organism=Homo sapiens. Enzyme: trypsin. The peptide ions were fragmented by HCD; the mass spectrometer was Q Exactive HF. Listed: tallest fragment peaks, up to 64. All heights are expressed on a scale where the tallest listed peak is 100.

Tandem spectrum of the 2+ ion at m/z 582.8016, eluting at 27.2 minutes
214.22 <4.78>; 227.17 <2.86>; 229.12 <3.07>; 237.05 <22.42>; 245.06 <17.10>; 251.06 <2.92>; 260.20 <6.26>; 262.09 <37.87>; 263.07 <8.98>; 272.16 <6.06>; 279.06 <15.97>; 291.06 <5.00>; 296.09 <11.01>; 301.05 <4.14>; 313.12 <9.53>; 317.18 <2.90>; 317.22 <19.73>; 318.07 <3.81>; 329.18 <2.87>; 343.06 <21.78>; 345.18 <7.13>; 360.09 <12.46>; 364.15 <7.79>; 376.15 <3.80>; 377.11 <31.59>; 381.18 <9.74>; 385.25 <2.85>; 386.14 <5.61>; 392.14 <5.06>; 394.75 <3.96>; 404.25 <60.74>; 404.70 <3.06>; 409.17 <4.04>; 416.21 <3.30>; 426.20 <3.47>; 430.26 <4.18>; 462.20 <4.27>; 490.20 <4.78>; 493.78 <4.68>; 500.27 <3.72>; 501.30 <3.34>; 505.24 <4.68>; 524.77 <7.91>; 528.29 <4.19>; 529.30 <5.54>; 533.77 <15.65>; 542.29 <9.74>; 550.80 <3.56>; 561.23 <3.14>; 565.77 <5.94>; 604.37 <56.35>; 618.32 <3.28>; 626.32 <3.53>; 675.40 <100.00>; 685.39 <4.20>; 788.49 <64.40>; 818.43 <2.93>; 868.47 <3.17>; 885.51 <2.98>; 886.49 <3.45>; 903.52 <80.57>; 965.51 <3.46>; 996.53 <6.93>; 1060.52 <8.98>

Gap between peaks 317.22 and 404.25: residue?
Taking the difference yields 87.03, in agreement with serine (S), residue mass 87.03.

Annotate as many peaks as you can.
260.20: y2 +IK, 317.22: y3 +G, 404.25: y4 +S, 604.37: y5 +K[Lactyl], 675.40: y6 +A, 788.49: y7 +L, 394.75: y7 2+, 903.52: y8 +D, 262.09: b2 +NM[Oxidation], 377.11: b3 +D, 490.20: b4 +L, 561.23: b5 +A, 381.18: b6 2+ +K[Lactyl], 885.51: y8-H2O, 886.49: y8-NH3, 245.06: b2-NH3, 313.12: b3-CH4SO, 360.09: b3-NH3, 426.20: b4-CH4SO, 462.20: a4, 550.80: parent-CH4SO 2+, 229.12: internal-DL, 263.07: internal-M[Oxidation]D, 272.16: internal-AK[Lactyl], 345.18: internal-K[Lactyl]SG, 376.15: internal-M[Oxidation]DL, 385.25: internal-LAK[Lactyl], 416.21: internal-AK[Lactyl]SG

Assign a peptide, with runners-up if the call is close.
#1 NM[Oxidation]DLAK[Lactyl]SGIK - 0.90

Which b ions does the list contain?
b2, b3, b4, b5 and b6.